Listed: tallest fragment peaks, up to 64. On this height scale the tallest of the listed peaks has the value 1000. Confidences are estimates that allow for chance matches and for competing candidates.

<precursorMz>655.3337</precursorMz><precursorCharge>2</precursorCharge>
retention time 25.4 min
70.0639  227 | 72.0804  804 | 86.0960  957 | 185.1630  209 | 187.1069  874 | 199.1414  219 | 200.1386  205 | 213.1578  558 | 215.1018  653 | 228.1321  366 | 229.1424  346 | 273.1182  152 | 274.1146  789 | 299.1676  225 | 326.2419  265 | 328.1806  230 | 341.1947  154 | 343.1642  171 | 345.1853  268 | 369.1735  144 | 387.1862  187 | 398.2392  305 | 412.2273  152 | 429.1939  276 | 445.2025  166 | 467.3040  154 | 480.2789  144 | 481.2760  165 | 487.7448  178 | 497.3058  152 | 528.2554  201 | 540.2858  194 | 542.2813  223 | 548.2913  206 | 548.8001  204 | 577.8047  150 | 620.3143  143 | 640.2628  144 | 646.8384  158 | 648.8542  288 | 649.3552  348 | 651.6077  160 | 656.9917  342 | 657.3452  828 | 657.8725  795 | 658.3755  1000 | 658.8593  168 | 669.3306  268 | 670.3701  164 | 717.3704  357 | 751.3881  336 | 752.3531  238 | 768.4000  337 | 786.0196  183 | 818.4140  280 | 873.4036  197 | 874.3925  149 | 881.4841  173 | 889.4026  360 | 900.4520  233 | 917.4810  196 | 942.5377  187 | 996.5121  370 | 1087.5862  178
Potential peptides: {"DVVDLVEQAGHK": "probable, 90%"}
Modified residues: none | Theoretical neutral mass: 1308.6674 Da | Precursor error: -11.1 ppm | Matched intensity: 29% | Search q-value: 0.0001 | Protein: Malyl-CoA lyase (mclA1, G4T3S6) | Taxon: Methylotuvimicrobium alcaliphilum | Observed mass: 1308.653 Da | Order taken from the database: D1-V2, G10-K12
Assigned peaks:
Imm-L/I 86.10
a2 187.11
Imm-V 72.08
b2 215.10
y9 996.51
y7 768.40
b4 429.19
y6 669.33
b5 542.28
y10²⁺ 548.29
y5 540.29
y8 881.48
y3 341.19
y4 412.23

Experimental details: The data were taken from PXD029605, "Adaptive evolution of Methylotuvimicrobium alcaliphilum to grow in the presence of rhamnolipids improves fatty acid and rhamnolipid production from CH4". The sample was taken from Methylotuvimicrobium alcaliphilum 20Z. Recorded for this sample: material: cells; medium: Pi medium with methane. Cleaved with trypsin. For these measurements the instrument was 6550 iFunnel Q-TOF LC/MS.